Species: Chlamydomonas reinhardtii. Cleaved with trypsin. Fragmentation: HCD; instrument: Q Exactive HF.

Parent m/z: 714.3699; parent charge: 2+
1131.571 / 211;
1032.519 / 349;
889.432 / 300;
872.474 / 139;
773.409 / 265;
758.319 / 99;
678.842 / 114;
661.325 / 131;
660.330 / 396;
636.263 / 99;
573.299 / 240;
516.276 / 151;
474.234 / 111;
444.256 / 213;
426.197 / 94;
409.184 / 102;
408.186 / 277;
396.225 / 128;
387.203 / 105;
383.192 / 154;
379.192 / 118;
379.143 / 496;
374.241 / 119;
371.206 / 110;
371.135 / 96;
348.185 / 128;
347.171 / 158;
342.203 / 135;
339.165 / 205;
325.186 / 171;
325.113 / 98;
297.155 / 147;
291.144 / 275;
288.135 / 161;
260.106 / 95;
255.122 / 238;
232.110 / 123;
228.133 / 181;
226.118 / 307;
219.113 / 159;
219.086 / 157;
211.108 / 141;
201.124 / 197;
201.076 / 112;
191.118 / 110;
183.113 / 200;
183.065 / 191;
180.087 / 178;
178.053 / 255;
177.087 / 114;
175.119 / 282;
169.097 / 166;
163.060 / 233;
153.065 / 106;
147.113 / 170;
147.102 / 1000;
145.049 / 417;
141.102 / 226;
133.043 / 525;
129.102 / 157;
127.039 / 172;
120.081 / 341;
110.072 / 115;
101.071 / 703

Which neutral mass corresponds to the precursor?
Take the m/z, subtract 1.00728, multiply what remains by 2, and you get 1426.725 Da.

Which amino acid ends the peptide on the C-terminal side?
K, that is, lysine.

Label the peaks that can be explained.
- 101.071: immonium Q
- 129.102: y1-H2O
- 133.043: immonium C(cam)
- 141.102: a2
- 147.113: y1
- 169.097: b2
- 226.118: internal GPA
- 297.155: b3
- 325.186: internal PQV
- 348.185: y4
- 379.192: b4-NH3
- 396.225: b4
- 516.276: y6
- 573.299: y7
- 660.330: y8
- 678.842: y14²⁺
- 773.409: y9
- 872.474: y10
- 1032.519: y11
- 1131.571: y12

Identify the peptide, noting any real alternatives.
APQVC(+57.02)VLSGPAGSGK (0.99)

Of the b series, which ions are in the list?
b2, b3 and b4.

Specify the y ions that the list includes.
y1, y4, y6, y7, y8, y9, y10, y11, y12 and y14.

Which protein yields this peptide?
Nephrocystin 3-like N-terminal domain-containing protein (CHLRE_12g512750v5, A0A2K3D2H6), residues 735 to 749.